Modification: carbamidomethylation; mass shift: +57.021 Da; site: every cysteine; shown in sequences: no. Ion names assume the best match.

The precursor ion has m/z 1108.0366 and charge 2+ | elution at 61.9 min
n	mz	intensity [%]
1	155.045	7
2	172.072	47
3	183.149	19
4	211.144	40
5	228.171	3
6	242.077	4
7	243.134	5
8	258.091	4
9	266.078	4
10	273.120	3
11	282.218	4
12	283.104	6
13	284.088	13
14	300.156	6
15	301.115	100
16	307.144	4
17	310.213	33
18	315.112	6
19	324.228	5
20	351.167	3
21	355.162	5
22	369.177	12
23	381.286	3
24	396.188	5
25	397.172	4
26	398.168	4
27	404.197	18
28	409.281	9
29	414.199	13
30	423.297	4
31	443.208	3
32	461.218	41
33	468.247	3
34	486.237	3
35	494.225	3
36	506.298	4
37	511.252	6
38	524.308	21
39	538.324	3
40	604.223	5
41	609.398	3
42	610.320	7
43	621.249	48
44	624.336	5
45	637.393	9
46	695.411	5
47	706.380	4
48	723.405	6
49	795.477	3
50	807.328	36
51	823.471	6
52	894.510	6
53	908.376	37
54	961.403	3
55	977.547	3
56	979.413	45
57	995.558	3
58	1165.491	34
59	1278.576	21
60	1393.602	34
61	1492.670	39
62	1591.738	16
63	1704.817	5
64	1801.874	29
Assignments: y_2 +CK (307.144), y_3 +P (404.197), y_4 +G (461.218), y_5 +C (621.249), y_6 +W (807.328), y_7 +T (908.376), y_8 +A (979.413), y_9 +W (1165.491), y_10 +L (1278.576), y_11 +D (1393.602), y_12 +V (1492.670), y_13 +V (1591.738), y_14 +L (1704.817), y_15 +P (1801.874), b_2 +NG (172.072), b_3 +E (301.115), b_4 +L (414.199), b_5 +P (511.252), b_6 +L (624.336), b_7 +V (723.405), y_4-H2O (443.208), y_5-NH3 (604.223), y_8-H2O (961.403), b_2-NH3 (155.045), b_3-H2O (283.104), b_3-NH3 (284.088), b_4-H2O (396.188), b_4-NH3 (397.172), b_5-NH3 (494.225), b_7-NH3 (706.380), a_3 (273.120), a_7 (695.411), int LP-CO (183.149), int LP (211.144), int EL (243.134), int PC (258.091), int GEL (300.156), int PLV (310.213), int CGP (315.112), int LPL (324.228), int PLVV (409.281), int LPLV (423.297), int DLWA (486.237), int PLVVD (524.308), int PLVVDL (637.393)
Assignment: NGELPLVVDLWATWCGPCK, 0.99
Calculated mass: 2214.0602 Da
Intensity explained: 91%
Bond coverage: 16 of 18
Protein match: Thioredoxin (trxA, A0A0H5B082)
Location: 15-33

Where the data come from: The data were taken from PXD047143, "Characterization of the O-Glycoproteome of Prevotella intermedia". Taxon: Prevotella intermedia ATCC 25611 = DSM 20706. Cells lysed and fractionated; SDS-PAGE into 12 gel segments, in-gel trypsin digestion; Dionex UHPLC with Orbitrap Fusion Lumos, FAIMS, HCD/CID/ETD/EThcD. Conditions of this sample: strain: ATCC 25611. The sample was digested using trypsin. Instrument for these spectra: Orbitrap Fusion Lumos.